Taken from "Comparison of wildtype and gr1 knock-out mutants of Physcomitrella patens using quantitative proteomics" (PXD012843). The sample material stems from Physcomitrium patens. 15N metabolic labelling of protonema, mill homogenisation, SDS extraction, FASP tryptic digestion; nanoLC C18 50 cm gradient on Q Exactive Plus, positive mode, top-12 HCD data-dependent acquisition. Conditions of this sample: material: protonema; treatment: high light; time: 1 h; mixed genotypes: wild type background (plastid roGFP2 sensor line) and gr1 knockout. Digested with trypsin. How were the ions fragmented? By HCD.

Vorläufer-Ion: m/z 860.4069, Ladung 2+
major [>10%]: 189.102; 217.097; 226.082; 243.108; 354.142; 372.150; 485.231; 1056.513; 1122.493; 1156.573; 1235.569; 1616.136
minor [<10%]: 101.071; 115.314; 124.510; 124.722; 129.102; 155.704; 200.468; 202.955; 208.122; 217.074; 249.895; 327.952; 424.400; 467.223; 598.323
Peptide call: ENQLLPENFEQAC(cam)K, 60%; alternatively another sequence or form, 40%
Observed mass: 1718.799 Da
Fragment assignments:
mz,ion
101.07,Q immonium
129.10,y1-18
226.08,b2-18
243.11,int NQ
354.14,b3-18
372.15,b3
467.22,b4-18
485.23,b4
598.32,b5
1122.49,y9
1235.57,y10